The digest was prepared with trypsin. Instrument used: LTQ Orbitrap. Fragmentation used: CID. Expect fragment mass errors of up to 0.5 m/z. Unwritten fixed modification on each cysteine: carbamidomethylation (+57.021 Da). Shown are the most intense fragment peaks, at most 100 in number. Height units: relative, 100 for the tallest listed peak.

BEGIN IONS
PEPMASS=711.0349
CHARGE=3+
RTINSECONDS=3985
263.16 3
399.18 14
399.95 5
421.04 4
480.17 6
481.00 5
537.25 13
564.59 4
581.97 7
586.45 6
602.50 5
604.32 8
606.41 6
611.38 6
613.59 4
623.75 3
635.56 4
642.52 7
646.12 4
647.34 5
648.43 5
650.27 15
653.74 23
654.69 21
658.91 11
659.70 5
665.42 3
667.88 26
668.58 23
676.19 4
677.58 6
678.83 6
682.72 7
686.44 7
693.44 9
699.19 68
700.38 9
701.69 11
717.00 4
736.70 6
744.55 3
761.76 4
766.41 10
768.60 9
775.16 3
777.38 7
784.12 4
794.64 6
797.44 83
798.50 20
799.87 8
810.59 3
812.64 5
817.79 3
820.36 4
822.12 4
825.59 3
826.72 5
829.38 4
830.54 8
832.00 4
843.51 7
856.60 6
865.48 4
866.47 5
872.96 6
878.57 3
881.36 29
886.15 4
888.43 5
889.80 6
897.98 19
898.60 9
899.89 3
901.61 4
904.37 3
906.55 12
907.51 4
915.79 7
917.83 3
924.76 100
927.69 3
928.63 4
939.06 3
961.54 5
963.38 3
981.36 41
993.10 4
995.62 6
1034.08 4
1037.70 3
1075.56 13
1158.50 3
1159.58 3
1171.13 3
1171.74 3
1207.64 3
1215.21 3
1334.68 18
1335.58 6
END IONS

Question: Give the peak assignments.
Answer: 537.25 y(5); 700.38 y(6) +Y; 797.44 y(7) +P; 399.18 y(7)^2+; 1075.56 y(9) +DY; 766.41 y(14)^2+; 830.54 y(15)^2+ +Q; 881.36 y(16)^2+ +T; 924.76 y(17)^2+ +S; 981.36 y(18)^2+ +I; 1037.70 y(19)^2+ +L; 744.55 b(8); 928.63 b(10) +AL; 1171.74 b(12) +KD; 586.45 b(12)^2+; 1334.68 b(13) +Y; 667.88 b(13)^2+; 658.91 y(11)^2+ or b(13)-18^2+; 798.50 y(7) isotope; 1335.58 b(13) isotope

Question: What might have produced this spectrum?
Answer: GLISTQSGALKDYPYGFASR
Probability correct: 99%
Lower-ranked matches: none found

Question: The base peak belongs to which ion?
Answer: At m/z 924.76: y(17)^2+, corresponding to the last 17 residues (STQSGALKDYPYGFASR), charge 2+.